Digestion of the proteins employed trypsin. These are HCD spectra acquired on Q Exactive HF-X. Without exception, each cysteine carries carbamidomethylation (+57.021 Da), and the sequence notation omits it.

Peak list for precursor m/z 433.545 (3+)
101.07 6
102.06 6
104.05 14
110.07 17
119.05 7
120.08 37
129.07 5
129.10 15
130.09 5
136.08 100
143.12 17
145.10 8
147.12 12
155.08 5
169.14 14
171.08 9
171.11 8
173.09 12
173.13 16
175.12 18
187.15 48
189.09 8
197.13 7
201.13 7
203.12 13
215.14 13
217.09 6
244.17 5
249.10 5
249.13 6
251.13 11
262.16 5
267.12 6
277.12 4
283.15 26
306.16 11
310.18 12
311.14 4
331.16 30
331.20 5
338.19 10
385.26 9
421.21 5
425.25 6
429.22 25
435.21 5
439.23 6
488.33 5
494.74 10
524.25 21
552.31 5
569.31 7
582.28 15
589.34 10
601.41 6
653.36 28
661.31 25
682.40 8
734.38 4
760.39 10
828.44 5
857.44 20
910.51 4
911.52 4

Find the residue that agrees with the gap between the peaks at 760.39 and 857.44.
Measured gap 97.05 versus residue mass 97.05: a match to proline (P).

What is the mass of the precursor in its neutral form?
With 1.00728 as the proton mass, (m/z − 1.00728) × 3 = 1297.613 Da.

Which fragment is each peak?
immonium E (102.06) | immonium M (104.05) | immonium H (110.07) | immonium F (120.08) | immonium Y (136.08) | PV-CO internal (169.14) | y1+ (175.12) | PV internal (197.13) | a2+ (283.15) | b2+ (311.14) | y5++ (331.16) | y2+ (338.19) | y7++ (429.22) | y8++ (494.74) | y4+ (524.25) | y5+ (661.31) | y6+ (760.39) | y7+ (857.44)

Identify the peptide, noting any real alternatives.
YFMPVHGEYR
Probability correct: 99%

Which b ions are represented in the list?
b2.

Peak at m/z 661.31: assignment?
m/z 661.31 represents y5+, namely the last 5 residues (HGEYR), charge 1+.

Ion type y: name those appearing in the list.
y1, y2, y4, y5, y6, y7 and y8.

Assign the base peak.
The ion immonium Y accounts for m/z 136.08: the immonium ion of tyrosine.